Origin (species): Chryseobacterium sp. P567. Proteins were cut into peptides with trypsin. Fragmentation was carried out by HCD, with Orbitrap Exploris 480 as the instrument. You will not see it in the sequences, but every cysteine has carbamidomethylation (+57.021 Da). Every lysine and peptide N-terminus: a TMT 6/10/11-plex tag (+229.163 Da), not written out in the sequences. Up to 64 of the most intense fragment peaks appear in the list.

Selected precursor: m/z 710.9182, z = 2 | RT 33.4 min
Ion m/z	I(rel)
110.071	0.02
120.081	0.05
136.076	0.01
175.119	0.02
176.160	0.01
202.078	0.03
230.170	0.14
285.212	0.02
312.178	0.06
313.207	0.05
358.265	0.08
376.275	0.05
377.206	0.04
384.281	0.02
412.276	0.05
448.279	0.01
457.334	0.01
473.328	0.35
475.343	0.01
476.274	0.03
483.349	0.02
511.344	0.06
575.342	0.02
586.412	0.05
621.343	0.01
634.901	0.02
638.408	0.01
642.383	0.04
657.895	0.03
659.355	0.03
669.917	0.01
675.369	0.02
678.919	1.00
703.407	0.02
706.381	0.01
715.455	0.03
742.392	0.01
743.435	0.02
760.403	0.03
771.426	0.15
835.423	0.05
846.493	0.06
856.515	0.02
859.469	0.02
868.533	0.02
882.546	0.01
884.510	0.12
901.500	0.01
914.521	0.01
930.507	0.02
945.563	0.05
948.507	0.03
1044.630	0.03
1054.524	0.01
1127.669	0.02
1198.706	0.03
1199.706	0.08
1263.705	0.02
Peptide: M[Oxidation]VVMEIPK
Probability: 99%
Molecular formula: C58[13C]8H115N11[15N]2O16S2 | Precursor error: -1.2 ppm | Bonds covered: 7 of 7 | Observed mass: 1419.822 Da
Explained peaks:
- cleaved tag, 230.17
- y_1-H2O, 358.27
- y_1, 376.28
- b_1, 377.21
- b_2-CH4SO, 412.28
- a_2, 448.28
- y_2, 473.33
- b_2, 476.27
- b_3-CH4SO, 511.34
- b_3, 575.34
- y_3, 586.41
- b_4-CH4SO, 642.38
- prec-CH4SO 2+, 678.92
- b_4, 706.38
- y_4, 715.46
- b_5-CH4SO, 771.43
- b_5, 835.42
- y_5, 846.49
- b_6-CH4SO, 884.51
- b_6-H2O, 930.51
- y_6, 945.56
- b_6, 948.51
- y_7, 1044.63